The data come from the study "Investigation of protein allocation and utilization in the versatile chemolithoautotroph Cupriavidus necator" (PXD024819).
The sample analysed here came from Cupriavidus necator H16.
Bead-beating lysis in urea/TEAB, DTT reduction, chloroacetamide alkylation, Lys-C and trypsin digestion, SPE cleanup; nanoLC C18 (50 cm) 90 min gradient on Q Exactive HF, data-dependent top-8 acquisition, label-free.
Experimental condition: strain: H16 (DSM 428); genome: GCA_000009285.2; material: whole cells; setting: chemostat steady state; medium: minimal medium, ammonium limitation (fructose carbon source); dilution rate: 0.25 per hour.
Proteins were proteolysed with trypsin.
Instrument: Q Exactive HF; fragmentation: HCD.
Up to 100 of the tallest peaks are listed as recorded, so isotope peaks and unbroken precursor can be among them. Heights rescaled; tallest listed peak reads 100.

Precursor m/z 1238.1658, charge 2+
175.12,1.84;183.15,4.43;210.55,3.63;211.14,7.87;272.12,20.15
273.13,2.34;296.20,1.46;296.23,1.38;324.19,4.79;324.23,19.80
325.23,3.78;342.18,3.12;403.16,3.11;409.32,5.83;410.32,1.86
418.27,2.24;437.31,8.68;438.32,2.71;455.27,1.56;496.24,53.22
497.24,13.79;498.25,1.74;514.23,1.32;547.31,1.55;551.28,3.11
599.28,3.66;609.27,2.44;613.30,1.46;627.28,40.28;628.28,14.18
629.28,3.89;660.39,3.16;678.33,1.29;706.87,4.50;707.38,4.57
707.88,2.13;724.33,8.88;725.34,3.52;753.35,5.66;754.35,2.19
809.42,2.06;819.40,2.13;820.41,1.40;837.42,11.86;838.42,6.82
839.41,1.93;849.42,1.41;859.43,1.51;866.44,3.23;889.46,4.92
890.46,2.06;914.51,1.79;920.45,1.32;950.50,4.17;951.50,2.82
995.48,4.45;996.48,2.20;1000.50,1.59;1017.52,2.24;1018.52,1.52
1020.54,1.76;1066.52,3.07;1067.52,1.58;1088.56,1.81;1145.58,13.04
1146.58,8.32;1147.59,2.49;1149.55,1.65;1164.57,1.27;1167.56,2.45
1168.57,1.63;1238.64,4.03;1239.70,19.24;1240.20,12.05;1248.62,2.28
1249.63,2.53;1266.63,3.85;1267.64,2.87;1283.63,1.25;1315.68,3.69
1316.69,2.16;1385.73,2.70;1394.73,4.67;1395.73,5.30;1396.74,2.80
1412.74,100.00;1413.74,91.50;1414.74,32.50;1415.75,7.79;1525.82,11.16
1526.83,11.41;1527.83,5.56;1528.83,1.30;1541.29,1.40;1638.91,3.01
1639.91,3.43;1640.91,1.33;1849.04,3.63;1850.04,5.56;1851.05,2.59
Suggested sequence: (-17.03)-QIVGDMPLLIPGIGAQGGDIEATVK
ID confidence: near certain, 99%
Modified residues: cyclisation to pyroglutamate on the N-terminus
Elemental formula: C110H183N27O35S
Calculated monoisotopic mass: 2474.3091 Da
Precursor mass error: +3.2 ppm
Matched intensity: 84%
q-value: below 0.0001
Source protein: Orotidine 5'-phosphate decarboxylase (pyrF, Q0K6Y9)
Residues: 200-224
Organism: Cupriavidus necator
Interpreted peaks: 418.27 is y4, 547.31 is y5, 660.39 is y6, 889.46 is y9, 1017.52 is y10, 1088.56 is y11, 1145.58 is y12, 1315.68 is y14, 1412.74 is y15, 706.87 is y15++, 1525.82 is y16, 1638.91 is y17, 1849.04 is y19, 324.19 is b3, 496.24 is b5, 627.28 is b6, 724.33 is b7, 837.42 is b8, 950.50 is b9, 1000.50 is y10-NH3, 1394.73 is y15-H2O, 609.27 is b6-H2O, 819.40 is b8-H2O, 296.20 is a3, 599.28 is a6, 809.42 is a8, 183.15 is PL-CO internal, 211.14 is PL internal, 272.12 is VGD internal, 324.23 is PLL internal, 342.18 is MPL internal, 403.16 is VGDM internal, 437.31 is PLLI internal, 455.27 is MPLL internal, 273.13 is VGD internal M+1, 325.23 is PLL internal M+1, 438.32 is PLLI internal M+1, 497.24 is b5 M+1, 498.25 is b5 M+2, 628.28 is b6 M+1, 707.38 is y15++ M+1, 707.88 is y15++ M+2, 725.34 is b7 M+1, 820.41 is b8-H2O M+1, 838.42 is b8 M+1, 890.46 is y9 M+1, 951.50 is b9 M+1, 1018.52 is y10 M+1, 1146.58 is y12 M+1, 1147.59 is y12 M+2, 1316.69 is y14 M+1, 1395.73 is y15-H2O M+1, 1396.74 is y15-H2O M+2, 1413.74 is y15 M+1, 1414.74 is y15 M+2, 1415.75 is y15 M+3, 1526.83 is y16 M+1, 1527.83 is y16 M+2, 1528.83 is y16 M+3, 1639.91 is y17 M+1, 1640.91 is y17 M+2, 1850.04 is y19 M+1, 1851.05 is y19 M+2